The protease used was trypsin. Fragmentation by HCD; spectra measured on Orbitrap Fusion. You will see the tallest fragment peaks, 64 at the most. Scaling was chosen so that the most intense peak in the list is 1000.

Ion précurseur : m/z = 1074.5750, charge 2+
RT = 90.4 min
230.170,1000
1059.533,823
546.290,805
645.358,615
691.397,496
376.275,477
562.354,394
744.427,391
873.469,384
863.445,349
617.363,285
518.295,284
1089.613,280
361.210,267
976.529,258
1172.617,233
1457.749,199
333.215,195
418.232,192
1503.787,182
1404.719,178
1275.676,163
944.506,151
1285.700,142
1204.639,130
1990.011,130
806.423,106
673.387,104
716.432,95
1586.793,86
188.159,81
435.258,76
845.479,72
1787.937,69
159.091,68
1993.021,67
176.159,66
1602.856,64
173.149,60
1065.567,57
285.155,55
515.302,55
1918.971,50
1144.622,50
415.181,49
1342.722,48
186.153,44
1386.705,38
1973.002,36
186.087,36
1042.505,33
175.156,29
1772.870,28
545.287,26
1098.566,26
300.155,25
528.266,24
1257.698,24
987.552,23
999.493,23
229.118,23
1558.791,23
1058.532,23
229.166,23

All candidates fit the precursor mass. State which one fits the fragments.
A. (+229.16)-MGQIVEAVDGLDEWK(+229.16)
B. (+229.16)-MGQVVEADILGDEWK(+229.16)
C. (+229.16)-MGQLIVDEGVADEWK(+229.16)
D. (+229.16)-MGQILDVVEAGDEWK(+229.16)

B

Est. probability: 99%
Ions assigned:
376.275 y1
562.354 y2
691.397 y3
806.423 y4
863.445 y5
976.529 y6
1089.613 y7
1204.639 y8
1275.676 y9
1404.719 y10
1503.787 y11
1602.856 y12
1787.937 y14
361.210 b1
418.232 b2
546.290 b3
645.358 b4
744.427 b5
873.469 b6
944.506 b7
1059.533 b8
1172.617 b9
1285.700 b10
1342.722 b11
1457.749 b12
1586.793 b13
1772.870 b14
673.387 y3-H2O
1386.705 y10-H2O
1042.505 b8-NH3
333.215 a1
518.295 a3
617.363 a4
716.432 a5
845.479 a6
1144.622 a9
1257.698 a10
1558.791 a13
1065.567 prec-H2O^2
186.087 int. GQ
229.118 int. VE
285.155 int. GQV
300.155 int. VEA
415.181 int. VEAD
159.091 immonium W
230.170 intact tag